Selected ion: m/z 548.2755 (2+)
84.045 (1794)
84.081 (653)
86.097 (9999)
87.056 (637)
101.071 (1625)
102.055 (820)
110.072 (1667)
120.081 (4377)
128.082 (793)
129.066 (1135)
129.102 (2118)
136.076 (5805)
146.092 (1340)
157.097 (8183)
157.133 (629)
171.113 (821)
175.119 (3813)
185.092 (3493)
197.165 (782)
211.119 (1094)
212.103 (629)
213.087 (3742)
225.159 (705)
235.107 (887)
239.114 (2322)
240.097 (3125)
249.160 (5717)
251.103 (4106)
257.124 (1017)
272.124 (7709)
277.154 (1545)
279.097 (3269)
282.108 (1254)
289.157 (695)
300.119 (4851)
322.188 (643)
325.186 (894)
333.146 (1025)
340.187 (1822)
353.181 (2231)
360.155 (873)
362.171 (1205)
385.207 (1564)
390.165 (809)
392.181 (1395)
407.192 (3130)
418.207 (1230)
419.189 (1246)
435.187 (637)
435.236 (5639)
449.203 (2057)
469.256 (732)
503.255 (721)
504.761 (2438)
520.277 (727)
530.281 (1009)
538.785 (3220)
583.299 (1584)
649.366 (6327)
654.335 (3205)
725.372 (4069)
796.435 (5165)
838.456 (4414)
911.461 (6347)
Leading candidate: SPDFTLPYR
Reliability: 99%
Matched intensity: 51%; Backbone bonds with an ion: 6 of 8; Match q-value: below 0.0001; Order not fixed by the main ion series: T5-L6, P7-Y8
Assigned peaks:
- imm L/I, 86.097
- a2, 157.097
- a3, 272.124
- y7, 911.461
- y5, 649.366
- imm Y, 136.076
- y3, 435.236
- y6, 796.435
- b3, 300.119
- imm F, 120.081
- y1, 175.119
- int. PD, 213.087
- b2, 185.092
- y8(2+), 504.761
- b3-18, 282.108
- y3-17, 418.207
- y5(2+), 325.186
- int. PDF, 360.155

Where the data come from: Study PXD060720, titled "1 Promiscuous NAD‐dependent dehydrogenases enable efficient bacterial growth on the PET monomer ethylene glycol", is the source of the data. The sample material stems from Paracoccus denitrificans SD1. Conditions of this sample: material: cells. Digestion was done with trypsin. Instrument = Orbitrap Exploris 480; fragmentation = HCD.